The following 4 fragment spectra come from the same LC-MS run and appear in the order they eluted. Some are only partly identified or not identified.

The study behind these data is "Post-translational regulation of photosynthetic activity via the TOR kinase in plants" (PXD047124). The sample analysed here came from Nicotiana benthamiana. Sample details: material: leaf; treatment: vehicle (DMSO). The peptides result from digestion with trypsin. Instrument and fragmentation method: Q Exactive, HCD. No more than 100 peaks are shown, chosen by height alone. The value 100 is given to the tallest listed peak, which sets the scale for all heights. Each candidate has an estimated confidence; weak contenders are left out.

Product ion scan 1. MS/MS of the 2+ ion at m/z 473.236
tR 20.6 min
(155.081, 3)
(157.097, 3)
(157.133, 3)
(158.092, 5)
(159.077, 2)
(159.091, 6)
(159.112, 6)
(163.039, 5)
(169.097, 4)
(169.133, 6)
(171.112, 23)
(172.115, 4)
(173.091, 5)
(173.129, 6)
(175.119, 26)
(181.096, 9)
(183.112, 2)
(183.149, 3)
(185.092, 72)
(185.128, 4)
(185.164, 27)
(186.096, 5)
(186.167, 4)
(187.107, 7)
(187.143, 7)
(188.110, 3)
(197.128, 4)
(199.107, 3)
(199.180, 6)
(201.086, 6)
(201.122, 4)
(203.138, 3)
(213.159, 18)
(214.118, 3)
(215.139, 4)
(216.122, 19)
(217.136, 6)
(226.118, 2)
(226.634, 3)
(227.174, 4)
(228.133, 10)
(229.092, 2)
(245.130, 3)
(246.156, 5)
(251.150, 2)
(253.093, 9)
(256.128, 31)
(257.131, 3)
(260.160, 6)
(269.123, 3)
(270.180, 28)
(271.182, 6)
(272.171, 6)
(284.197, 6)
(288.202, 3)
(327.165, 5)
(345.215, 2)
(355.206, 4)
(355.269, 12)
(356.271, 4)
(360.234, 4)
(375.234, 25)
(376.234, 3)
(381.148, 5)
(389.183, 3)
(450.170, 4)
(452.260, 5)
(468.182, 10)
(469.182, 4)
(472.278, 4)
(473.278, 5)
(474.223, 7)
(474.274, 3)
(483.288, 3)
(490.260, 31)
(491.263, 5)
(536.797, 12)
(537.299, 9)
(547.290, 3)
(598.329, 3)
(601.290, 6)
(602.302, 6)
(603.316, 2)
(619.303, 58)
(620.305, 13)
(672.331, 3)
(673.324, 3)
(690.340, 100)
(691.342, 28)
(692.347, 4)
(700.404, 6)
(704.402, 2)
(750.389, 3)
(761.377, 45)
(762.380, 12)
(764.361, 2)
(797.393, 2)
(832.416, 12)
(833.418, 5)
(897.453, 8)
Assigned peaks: -
Proposed sequence: none found

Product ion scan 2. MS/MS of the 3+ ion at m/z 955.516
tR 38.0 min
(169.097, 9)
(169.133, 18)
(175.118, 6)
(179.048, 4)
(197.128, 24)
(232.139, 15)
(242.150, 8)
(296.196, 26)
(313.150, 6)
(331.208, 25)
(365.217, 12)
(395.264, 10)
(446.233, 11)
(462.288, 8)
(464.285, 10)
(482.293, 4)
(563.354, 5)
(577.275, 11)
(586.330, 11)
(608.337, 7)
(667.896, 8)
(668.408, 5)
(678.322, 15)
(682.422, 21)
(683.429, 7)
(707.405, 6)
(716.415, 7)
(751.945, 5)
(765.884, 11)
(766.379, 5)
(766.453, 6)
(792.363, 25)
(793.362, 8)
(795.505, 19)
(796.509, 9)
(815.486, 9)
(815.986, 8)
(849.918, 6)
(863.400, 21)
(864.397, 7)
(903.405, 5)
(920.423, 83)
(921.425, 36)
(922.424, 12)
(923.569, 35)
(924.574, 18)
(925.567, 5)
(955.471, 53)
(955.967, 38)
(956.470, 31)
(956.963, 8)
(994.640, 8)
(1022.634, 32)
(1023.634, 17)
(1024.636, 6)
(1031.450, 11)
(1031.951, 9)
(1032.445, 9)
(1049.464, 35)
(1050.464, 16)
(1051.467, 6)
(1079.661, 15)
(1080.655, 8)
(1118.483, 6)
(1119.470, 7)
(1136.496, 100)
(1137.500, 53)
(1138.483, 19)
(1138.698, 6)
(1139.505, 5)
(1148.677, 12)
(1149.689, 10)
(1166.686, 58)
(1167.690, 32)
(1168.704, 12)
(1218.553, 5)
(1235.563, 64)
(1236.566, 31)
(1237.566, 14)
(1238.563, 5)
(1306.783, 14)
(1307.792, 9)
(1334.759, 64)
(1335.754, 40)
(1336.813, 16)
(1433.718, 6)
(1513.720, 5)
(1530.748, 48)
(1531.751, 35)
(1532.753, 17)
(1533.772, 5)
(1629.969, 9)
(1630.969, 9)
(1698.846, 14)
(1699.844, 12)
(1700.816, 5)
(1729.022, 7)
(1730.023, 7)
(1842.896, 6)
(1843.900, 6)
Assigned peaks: y1 175.12, y2 232.14, y3 331.21, y4 446.23, y5 577.28, y6 678.32, y7 792.36, y8 863.40, y9 920.42, y10 1049.46, y11 1136.50, y12 1235.56, y15 1530.75, y15^2 765.88, y17 1698.85, y17^2 849.92, y19 1842.90, b6 682.42, b7 795.51, b8 923.57, b8^2 462.29, b9 1022.63, b10 1079.66, b11 1166.69, b13^2 667.90, b14^2 716.42, b16 1629.97, b16^2 815.49, b17 1729.02, y9-NH3 903.41, y10-H2O 1031.45, y11-H2O 1118.48, y11-NH3 1119.47, y15-NH3 1513.72, b11-H2O 1148.68, b14-H2O^2 707.41, a9 994.64, a11 1138.70, PA internal 169.10, PV-CO internal 169.13, PV internal 197.13, LQ internal 242.15, PVV internal 296.20, GSPA internal 313.15, PAPV internal 365.22, PVVV internal 395.26, PAPVV internal 464.29, PVVVS internal 482.29, PAPVVV internal 563.35, b6 13C 683.43, y15^2 13C 766.38, y7 13C 793.36, b7 13C 796.51, b16^2 13C 815.99, y8 13C 864.40, y9 13C 921.43, y9 13C2 922.42, b8 13C 924.57, b9 13C 1023.63, b9 13C2 1024.64, y10-H2O 13C 1032.45, y10 13C 1050.46, y10 13C2 1051.47, b10 13C 1080.66, y11 13C 1137.50, b11-H2O 13C 1149.69, b11 13C 1167.69, y12 13C 1236.57, y12 13C2 1237.57, y12 13C3 1238.56, y15 13C 1531.75, y15 13C2 1532.75, b16 13C 1630.97, y17 13C 1699.84, b17 13C 1730.02, y19 13C 1843.90
Proposed sequence: IIRDAILQVGSPAPVVVSEGANTMDVGR [99%]
Monoisotopic mass: 2863.5226 Da

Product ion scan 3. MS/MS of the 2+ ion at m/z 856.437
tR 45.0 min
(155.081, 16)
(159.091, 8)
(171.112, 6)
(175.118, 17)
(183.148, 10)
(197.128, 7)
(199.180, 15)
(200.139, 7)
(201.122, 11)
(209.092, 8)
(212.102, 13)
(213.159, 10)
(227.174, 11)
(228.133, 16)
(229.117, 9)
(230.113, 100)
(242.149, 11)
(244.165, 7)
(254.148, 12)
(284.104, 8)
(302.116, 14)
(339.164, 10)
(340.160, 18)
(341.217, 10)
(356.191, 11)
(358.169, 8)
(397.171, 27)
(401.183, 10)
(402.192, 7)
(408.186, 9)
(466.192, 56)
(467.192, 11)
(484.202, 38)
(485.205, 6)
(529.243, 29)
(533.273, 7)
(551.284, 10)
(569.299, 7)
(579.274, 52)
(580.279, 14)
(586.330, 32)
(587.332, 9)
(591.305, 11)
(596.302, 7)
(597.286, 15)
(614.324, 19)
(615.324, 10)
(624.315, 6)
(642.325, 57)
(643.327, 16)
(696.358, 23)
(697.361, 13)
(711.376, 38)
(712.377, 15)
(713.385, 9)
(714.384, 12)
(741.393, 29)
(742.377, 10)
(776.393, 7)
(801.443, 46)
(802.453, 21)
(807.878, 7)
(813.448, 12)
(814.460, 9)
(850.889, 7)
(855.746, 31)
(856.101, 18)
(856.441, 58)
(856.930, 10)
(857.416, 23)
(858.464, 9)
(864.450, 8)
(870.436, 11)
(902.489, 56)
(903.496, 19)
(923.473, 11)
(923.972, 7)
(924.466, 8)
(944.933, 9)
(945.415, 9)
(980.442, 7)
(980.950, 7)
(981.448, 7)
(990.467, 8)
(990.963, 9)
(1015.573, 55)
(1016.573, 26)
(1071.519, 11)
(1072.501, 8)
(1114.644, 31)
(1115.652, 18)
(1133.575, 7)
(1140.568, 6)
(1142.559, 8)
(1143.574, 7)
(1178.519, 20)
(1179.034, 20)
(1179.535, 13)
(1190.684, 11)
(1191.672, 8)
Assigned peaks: -
Proposed sequence: unknown

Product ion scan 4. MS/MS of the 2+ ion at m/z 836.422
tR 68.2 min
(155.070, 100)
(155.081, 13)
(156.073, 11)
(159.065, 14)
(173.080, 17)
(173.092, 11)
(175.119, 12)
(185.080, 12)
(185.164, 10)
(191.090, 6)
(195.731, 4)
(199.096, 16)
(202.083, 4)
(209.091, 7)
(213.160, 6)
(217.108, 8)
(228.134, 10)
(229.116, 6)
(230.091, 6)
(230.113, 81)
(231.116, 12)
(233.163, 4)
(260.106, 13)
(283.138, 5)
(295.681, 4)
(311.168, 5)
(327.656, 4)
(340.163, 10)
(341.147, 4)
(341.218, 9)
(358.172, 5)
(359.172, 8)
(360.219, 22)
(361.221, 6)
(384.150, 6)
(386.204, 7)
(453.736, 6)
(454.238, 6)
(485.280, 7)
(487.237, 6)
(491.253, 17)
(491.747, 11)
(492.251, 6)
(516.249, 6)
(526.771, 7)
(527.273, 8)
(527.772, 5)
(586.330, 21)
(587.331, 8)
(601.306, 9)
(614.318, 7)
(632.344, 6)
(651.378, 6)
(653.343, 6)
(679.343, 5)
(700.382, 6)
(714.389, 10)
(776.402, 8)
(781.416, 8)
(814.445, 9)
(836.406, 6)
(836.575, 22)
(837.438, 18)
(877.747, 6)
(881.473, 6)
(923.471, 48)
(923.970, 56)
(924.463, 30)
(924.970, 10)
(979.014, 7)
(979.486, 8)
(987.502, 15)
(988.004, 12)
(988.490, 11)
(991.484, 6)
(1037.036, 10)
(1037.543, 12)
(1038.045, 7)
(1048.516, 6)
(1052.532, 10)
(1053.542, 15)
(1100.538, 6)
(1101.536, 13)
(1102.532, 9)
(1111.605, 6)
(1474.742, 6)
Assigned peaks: -
Proposed sequence: no peptide assigned